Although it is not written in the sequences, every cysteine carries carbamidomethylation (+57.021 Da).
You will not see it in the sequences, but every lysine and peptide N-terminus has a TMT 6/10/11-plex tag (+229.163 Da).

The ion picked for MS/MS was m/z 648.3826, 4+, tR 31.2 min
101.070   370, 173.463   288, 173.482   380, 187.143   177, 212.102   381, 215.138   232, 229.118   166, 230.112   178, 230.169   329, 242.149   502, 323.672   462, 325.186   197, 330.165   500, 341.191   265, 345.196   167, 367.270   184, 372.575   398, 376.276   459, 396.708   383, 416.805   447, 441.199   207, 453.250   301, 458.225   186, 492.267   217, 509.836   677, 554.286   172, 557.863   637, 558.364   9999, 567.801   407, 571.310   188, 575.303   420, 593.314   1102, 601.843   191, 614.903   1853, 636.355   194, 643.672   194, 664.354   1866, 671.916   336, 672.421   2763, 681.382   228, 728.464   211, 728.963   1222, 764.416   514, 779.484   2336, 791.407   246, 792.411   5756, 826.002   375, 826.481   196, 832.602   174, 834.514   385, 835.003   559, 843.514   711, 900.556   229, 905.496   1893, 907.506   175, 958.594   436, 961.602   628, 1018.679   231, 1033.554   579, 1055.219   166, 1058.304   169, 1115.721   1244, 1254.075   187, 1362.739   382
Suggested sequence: DFTAQIQTLDIPGEVKK
Match probability: 0.99
Other possibilities: nothing close
Modifications: only the fixed ones | Elemental formula: C109[13C]12H199N24[15N]3O34 | Mass error: +1.0 ppm | Precursor neutral mass: 2589.501 Da | Order taken from the database: G13-E14
Fragment annotation: Imm-Q at 101.070 | internal TL-CO at 187.143 | internal QT-H2O at 212.102 | internal TL at 215.138 | internal LD at 229.118 | internal QT at 230.112 | cleaved tag at 230.169 | internal QI at 242.149 | internal TLD at 330.165 | b1 at 345.196 | y2(2+) at 367.270 | y6(3+) at 372.575 | y1 at 376.276 | y3(2+) at 416.805 | internal QTLD at 458.225 | b2 at 492.267 | y5(2+) at 509.836 | y6(2+) at 558.364 | b3-H2O at 575.303 | b3 at 593.314 | y7(2+) at 614.903 | a4 at 636.355 | b4 at 664.354 | y8(2+) at 672.421 | y9(2+) at 728.963 | a5 at 764.416 | y10(2+) at 779.484 | b5 at 792.411 | y3 at 832.602 | y11-H2O(2+) at 834.514 | y11-NH3(2+) at 835.003 | y11(2+) at 843.514 | b6 at 905.496 | y5 at 1018.679 | b7 at 1033.554 | y6 at 1115.721

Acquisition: The biological material was derived from Chlamydomonas reinhardtii. Experimental condition: material: extracellular vesicles from culture medium. The peptides come from proteins digested with trypsin. Acquired on Orbitrap Fusion with HCD.